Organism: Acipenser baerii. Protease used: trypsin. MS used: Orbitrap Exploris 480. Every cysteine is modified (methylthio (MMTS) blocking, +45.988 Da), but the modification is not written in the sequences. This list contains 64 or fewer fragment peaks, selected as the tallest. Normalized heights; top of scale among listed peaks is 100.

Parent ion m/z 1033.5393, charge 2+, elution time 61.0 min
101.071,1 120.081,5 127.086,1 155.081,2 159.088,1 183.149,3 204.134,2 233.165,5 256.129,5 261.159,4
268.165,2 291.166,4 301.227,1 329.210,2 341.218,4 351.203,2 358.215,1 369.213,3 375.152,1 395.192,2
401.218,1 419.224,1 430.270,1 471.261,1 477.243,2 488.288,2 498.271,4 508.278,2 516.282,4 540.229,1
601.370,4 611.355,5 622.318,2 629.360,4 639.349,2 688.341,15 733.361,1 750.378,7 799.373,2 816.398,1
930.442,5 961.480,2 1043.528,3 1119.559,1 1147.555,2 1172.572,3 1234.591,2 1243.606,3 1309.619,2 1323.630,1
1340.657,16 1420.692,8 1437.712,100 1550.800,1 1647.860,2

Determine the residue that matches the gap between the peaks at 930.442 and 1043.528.
The residue mass of leucine or isoleucine (L/I) is 113.084, which matches the gap of 113.086.

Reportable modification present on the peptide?
No modification to report.

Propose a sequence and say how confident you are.
FLTGPLPPAEINQPNWSGK
Probability: 99%

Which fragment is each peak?
101.07 -> immonium Q, 120.08 -> immonium F, 127.09 -> internal-GP-CO, 155.08 -> internal-GP, 204.13 -> y2, 233.17 -> a2, 256.13 -> internal-TGP, 261.16 -> b2, 268.17 -> internal-GPL, 291.17 -> y3, 369.21 -> internal-LTGP, 395.19 -> internal-PPAE, 401.22 -> b4-H2O, 419.22 -> b4, 477.24 -> y4, 488.29 -> a5, 498.27 -> b5-H2O, 508.28 -> internal-PPAEI, 516.28 -> b5, 601.37 -> a6, 611.36 -> b6-H2O, 622.32 -> internal-PPAEIN, 629.36 -> b6, 688.34 -> y6, 799.37 -> y7-NH3, 816.40 -> y7, 930.44 -> y8, 1043.53 -> y9, 1172.57 -> y10, 1243.61 -> y11, 1323.63 -> y12-NH3, 1340.66 -> y12, 1420.69 -> y13-NH3, 1437.71 -> y13, 1550.80 -> y14, 1647.86 -> y15